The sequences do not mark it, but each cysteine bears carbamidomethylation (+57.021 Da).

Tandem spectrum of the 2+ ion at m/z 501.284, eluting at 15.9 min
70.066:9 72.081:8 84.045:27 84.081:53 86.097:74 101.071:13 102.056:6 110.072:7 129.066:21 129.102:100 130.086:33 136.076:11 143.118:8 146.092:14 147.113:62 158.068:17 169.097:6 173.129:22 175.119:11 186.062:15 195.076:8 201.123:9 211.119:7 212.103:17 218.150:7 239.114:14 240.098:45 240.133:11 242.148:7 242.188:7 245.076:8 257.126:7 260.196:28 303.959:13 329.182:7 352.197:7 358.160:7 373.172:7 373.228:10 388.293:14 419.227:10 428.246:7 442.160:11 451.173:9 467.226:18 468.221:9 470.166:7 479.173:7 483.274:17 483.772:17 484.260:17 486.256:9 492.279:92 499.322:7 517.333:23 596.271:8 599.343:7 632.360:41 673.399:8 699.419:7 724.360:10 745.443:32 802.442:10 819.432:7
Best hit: QQLDEKLK, probability 0.99
Formula: C43H76N12O15; Intensity explained: 69%; Backbone bonds with an ion: 6 of 7
Interpreted peaks: 129.102 = y1-H2O; 492.279 = p-H2O^2; 86.097 = L/I immonium; 147.113 = y1; 84.081 = K-NH3 immonium; 240.098 = b2-NH3; 632.360 = y5; 130.086 = y1-NH3; 745.443 = y6; 260.196 = y2; 84.045 = E-H2O immonium; 517.333 = y4; 467.226 = b4-H2O; 388.293 = y3; 239.114 = b2-H2O; 101.071 = a1; 724.360 = b6-H2O; 419.227 = b7-H2O^2; 373.228 = y6^2; 486.256 = int(LDEK); 596.271 = b5-H2O; 245.076 = int(DE); 242.188 = y2-H2O; 352.197 = b3-H2O; 373.172 = int(DEK); 242.148 = int(QL); 257.126 = b2; 499.322 = y4-H2O; 428.246 = y7-H2O^2; 358.160 = int(LDE); 102.056 = E immonium

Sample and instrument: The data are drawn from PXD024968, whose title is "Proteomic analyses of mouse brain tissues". The sample originates from Mus musculus. enzyme=trypsin. The instrument was Q Exactive HF, and the fragmentation method was HCD.